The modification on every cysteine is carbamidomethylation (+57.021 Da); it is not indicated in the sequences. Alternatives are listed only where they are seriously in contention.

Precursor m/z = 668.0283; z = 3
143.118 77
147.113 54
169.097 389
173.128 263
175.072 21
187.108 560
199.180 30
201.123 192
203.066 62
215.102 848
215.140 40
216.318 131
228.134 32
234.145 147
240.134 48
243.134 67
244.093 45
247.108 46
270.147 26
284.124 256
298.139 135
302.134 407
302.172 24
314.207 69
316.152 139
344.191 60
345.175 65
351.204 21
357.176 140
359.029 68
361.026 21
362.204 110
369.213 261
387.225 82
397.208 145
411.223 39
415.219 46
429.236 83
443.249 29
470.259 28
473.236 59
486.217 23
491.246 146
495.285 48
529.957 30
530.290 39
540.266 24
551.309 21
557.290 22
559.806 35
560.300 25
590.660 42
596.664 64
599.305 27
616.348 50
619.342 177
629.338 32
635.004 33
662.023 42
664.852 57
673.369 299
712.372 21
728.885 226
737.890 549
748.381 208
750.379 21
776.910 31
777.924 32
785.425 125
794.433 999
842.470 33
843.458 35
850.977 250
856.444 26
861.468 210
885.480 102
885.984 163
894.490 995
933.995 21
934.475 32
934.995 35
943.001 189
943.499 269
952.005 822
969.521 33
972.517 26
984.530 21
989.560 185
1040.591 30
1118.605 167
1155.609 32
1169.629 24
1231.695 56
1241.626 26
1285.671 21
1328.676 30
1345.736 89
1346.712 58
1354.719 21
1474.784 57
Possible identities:
#1 VDSLLENLEKIEKEQSK (0.99)
Modifications: none
Elemental formula: C86H148N22O32
Monoisotopic mass: 2001.0630 Da
Error: +0.0 ppm
Explained intensity: 84%
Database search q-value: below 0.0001
Measured neutral mass: 2001.063 Da
Order not shown by the fragments: none
Assignments: y1 = 147.11, internal SL-28 = 173.13, internal DS-28 = 175.07, a2 = 187.11, internal SL = 201.12, internal DS = 203.07, b2 = 215.10, internal LE-28 = 215.14, internal NL = 228.13, y2 = 234.15, internal LE = 243.13, internal EN = 244.09, b3-18 = 284.12, internal DSL-18 = 298.14, b3 = 302.13, internal SLL = 314.21, internal DSL = 316.15, y3-18 = 344.19, y3-17 = 345.18, internal LEN = 357.18, y3 = 362.20, a4 = 387.23, b4-18 = 397.21, b4 = 415.22, internal DSLL = 429.24, internal SLLE = 443.25, internal LLEN = 470.26, y4-18 = 473.24, internal ENLE = 486.22, y4 = 491.25, y8^2 = 495.29, y9^2 = 559.81, y15^3 = 596.66, y10^2 = 616.35, y5 = 619.34, y16^3 = 635.00, p-18^3 = 662.02, y11-17^2 = 664.85, y11^2 = 673.37, y12-18^2 = 728.89, y12^2 = 737.89, y6 = 748.38, y13-18^2 = 785.43, y13^2 = 794.43, y7-18 = 843.46, y14^2 = 850.98, y7 = 861.47, y15-18^2 = 885.48, y15-17^2 = 885.98, y15^2 = 894.49, y16-18^2 = 943.00, y16-17^2 = 943.50, y16^2 = 952.01, y8 = 989.56, y9 = 1118.61, y10 = 1231.70, y11 = 1345.74, y12 = 1474.78

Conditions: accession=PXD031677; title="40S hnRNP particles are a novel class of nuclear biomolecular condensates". Taxonomy: Homo sapiens. The peptides come from proteins digested with trypsin.